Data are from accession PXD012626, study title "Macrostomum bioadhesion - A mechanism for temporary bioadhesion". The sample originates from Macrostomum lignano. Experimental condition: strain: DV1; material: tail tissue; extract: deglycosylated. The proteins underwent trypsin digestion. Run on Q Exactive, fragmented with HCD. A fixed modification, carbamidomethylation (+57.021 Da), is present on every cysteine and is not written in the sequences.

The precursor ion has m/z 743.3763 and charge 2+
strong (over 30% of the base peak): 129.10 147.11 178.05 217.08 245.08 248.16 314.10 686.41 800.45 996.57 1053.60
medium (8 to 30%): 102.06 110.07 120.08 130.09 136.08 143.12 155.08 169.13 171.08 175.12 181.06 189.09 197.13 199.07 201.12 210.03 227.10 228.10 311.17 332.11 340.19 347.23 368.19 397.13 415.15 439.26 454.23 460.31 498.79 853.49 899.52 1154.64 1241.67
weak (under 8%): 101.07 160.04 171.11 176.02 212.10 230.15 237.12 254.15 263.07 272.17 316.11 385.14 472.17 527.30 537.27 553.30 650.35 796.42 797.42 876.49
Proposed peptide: DESTGPVNPEIVTK
Chance of being right: 0.99
Not ruled out: none in contention
PTMs: none | Formula: C63H104N16O25 | Monoisotopic mass: 1484.7359 Da | Matched intensity: 71% | Bonds covered: 11 of 13 | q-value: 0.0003 | Order taken from the database: D1-E2, P9-E10
Fragment annotation: y1 +K 147.11; y2 +T 248.16; y3 +V 347.23; y4 +I 460.31; y6 +PE 686.41; y7 +N 800.45; y8 +V 899.52; y9 +P 996.57; y9^2+ 498.79; y10 +G 1053.60; y10^2+ 527.30; y11 +T 1154.64; y12 +S 1241.67; b2 +DE 245.08; b3 +S 332.11; y1-18 129.10; y1-17 130.09; y2-18 230.15; b3-18 314.10; b4-18 415.15; b5-18 472.17; a2 217.08; internal GP 155.08; internal PV-28 169.13; internal ST-18 171.08; internal ST 189.09; internal PV 197.13; internal VT 201.12; internal NP 212.10; internal PE 227.10; internal GPV 254.15; internal PVN 311.17; internal PEI 340.19; internal GPVN 368.19; internal PEIV 439.26; internal NPEI 454.23; internal PVNPE 537.27; internal PVNPEI 650.35; imm(E) 102.06